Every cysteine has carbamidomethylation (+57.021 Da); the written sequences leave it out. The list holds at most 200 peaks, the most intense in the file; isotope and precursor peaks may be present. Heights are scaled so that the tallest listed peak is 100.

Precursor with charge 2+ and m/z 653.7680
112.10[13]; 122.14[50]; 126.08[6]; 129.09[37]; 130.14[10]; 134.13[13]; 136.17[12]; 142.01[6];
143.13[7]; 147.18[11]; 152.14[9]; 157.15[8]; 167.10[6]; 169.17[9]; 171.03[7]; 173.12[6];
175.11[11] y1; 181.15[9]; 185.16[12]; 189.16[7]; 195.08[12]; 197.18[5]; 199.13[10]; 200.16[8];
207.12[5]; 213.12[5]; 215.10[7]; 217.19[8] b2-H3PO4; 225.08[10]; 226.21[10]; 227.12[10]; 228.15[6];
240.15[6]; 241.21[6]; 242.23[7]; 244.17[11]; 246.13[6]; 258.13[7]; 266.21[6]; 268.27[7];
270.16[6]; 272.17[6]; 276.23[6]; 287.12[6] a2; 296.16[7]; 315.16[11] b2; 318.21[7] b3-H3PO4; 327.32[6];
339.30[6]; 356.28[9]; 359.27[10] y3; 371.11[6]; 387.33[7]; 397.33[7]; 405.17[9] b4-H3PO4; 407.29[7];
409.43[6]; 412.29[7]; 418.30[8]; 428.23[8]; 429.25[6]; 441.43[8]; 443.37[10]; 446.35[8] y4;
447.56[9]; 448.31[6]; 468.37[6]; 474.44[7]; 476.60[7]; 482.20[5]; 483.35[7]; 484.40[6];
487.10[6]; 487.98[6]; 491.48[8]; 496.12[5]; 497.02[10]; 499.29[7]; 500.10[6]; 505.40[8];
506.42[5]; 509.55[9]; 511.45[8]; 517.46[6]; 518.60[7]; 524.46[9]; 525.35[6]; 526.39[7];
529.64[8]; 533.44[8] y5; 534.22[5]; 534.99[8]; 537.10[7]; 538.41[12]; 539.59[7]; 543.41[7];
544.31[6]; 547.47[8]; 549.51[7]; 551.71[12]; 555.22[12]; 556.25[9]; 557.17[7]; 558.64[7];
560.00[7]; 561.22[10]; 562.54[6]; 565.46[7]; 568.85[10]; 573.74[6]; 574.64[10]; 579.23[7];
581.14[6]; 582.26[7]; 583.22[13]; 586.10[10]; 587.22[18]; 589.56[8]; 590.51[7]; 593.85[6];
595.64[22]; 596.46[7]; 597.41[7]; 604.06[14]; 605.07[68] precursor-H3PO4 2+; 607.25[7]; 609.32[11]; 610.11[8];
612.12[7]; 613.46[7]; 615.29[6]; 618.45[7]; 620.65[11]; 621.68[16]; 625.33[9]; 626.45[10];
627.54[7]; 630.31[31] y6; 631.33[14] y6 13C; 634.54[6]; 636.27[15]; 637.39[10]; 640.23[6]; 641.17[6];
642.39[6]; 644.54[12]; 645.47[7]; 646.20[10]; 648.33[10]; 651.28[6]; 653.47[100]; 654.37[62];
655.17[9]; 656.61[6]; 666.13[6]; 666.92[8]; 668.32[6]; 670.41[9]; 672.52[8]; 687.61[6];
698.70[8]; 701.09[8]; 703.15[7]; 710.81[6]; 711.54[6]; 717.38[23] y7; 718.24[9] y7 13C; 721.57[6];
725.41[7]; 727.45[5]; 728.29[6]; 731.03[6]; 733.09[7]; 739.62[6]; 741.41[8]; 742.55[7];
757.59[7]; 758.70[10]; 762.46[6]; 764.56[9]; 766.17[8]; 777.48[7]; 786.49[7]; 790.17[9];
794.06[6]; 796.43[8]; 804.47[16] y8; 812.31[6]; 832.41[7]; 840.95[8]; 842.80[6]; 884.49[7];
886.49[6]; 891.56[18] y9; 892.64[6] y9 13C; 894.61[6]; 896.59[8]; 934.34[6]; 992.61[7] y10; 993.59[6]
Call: S(+79.97)FTSSSPSSPSR - 0.80; alternatively SFT(+79.97)SSSPSSPSR - 0.15
Source protein: Sorbin and SH3 domain-containing protein 2 (SORBS2, O94875); Observed mass: 1305.521 Da

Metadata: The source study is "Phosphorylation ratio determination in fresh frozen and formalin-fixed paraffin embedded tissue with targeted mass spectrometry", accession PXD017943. This one is from Homo sapiens. The sample: material: formalin-fixed paraffin-embedded brain tissue; clinical group: normal brain. Note that the instrument was Orbitrap Fusion Lumos. Fragment m/z values are accurate only to about 0.5.